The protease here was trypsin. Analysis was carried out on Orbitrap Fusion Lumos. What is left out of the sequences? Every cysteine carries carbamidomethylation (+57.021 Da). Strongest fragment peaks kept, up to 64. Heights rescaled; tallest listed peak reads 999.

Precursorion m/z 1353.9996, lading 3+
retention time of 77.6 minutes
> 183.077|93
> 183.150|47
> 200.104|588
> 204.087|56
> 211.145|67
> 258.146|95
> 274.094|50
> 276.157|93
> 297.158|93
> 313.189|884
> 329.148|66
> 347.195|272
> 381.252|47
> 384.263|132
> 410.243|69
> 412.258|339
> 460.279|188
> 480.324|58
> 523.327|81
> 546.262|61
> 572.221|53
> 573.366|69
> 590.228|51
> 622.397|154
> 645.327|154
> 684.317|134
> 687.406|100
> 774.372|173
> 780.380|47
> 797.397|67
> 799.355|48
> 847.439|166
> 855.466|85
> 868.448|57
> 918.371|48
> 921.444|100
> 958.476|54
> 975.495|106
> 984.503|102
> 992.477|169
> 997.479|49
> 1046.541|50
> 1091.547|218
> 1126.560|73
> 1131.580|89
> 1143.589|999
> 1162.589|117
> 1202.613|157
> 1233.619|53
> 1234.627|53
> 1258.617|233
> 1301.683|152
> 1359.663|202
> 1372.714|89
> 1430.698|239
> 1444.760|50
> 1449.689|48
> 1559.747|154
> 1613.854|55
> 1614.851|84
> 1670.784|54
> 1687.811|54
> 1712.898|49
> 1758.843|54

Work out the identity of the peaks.
  276.157 y2
  347.195 y3
  460.279 y4
  573.366 y5
  687.406 y6
  847.439 y7
  975.495 y8
  1046.541 y9
  1143.589 y10
  1258.617 y11
  1359.663 y12
  1430.698 y13
  1559.747 y14
  780.380 y14^2+
  1687.811 y15
  1758.843 y16
  200.104 b2
  313.189 b3
  412.258 b4
  622.397 b6
  1613.854 b15
  258.146 y2-18
  958.476 y8-17
  1126.560 y10-17
  1670.784 y15-17
  183.077 b2-17
  384.263 a4
  183.150 internal PL-28
  211.145 internal PL
  297.158 internal PAQ
  329.148 internal AQE
  546.262 internal PPSTY
  645.327 internal PPSTYV
  684.317 internal PAQCNL
  1614.851 b15 13C

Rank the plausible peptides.
AQLVPLPPSTYVEFAVAATDCAAQEATDPAQCNLLAEK
Estimated confidence: very strong
Next best: n/a

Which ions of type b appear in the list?
b2, b3, b4, b6 and b15.

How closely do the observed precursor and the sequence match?
The calculated m/z comes out at 1353.9941, for an error of +4.0 ppm.